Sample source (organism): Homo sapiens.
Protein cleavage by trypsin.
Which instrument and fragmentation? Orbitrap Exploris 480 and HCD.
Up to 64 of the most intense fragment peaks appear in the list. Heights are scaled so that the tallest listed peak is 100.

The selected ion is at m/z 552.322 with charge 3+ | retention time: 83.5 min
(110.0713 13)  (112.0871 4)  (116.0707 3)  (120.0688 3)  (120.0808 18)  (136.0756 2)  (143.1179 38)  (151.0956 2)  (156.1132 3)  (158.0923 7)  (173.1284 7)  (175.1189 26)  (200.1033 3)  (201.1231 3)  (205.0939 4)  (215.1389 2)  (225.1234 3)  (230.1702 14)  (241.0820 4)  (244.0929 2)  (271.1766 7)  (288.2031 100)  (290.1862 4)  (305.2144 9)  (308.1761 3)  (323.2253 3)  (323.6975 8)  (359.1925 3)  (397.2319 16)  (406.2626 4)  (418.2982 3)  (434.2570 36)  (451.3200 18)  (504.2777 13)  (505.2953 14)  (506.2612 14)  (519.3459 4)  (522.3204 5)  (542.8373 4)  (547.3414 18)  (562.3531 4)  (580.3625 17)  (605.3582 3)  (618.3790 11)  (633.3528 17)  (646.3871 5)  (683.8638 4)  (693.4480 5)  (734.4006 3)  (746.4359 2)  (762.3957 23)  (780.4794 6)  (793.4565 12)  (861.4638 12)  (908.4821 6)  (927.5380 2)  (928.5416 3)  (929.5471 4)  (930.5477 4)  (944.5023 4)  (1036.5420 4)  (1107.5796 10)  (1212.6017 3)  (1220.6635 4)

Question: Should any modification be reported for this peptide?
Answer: Yes, it carries a TMTpro tag on the N-terminus and a TMTpro tag on K9.

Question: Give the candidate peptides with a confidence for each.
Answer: (tmtpro)-EAQELSLEK(tmtpro)
Confidence: 0.99
Alternative assignments: -

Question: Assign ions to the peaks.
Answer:
mz,ion
305.2144,intact tag
406.2626,a1
434.2570,b1
451.3200,y1
505.2953,b2
562.3531,y2-H2O
580.3625,y2
605.3582,a3
633.3528,b3
693.4480,y3
734.4006,a4
762.3957,b4
780.4794,y4
944.5023,b6-H2O

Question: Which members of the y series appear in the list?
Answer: y1, y2, y3 and y4.